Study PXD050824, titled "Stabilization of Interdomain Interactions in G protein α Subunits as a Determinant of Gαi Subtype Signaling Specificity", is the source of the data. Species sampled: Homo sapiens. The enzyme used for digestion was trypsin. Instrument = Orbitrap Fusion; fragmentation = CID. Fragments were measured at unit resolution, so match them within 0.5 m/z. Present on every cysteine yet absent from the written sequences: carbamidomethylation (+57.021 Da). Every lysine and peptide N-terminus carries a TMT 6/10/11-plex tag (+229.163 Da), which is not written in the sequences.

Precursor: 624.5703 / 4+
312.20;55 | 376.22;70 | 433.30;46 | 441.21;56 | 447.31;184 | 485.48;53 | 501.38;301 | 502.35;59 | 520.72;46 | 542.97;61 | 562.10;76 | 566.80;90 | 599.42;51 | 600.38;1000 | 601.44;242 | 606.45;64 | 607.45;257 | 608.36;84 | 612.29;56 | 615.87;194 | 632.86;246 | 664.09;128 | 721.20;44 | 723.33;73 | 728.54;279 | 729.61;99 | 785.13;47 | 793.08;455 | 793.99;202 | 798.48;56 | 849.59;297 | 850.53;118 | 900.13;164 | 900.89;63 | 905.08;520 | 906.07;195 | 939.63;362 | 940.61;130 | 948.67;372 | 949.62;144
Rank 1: SLAVPTIEELEDEEERNHR (almost certain)
Modifications: only the fixed ones
Monoisotopic mass: 2494.2502 Da
Precursor error: +0.7 ppm
Bond coverage: 11 of 18
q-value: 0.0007
From protein: U3 small nucleolar RNA-associated protein 14 homolog A (UTP14A, Q9BVJ6)
Protein positions: 574-592
Neutral mass: 2494.252 Da
Residues whose order the peaks leave open: S1-A3, E13-N17, H18-R19
Assigned peaks:
- y2, 312.20
- y7++, 485.48
- y8++, 542.97
- y9++, 607.45
- y10++, 664.09
- y11++, 728.54
- y12++, 793.08
- y13++, 849.59
- y13+++, 566.80
- y14++, 900.13
- y15++, 948.67
- b3, 501.38
- b4, 600.38
- b6, 798.48
- y15-H2O++, 939.63
- y15+++ or b10-H2O++, 632.86
- b3 13C, 502.35
- b4 13C, 601.44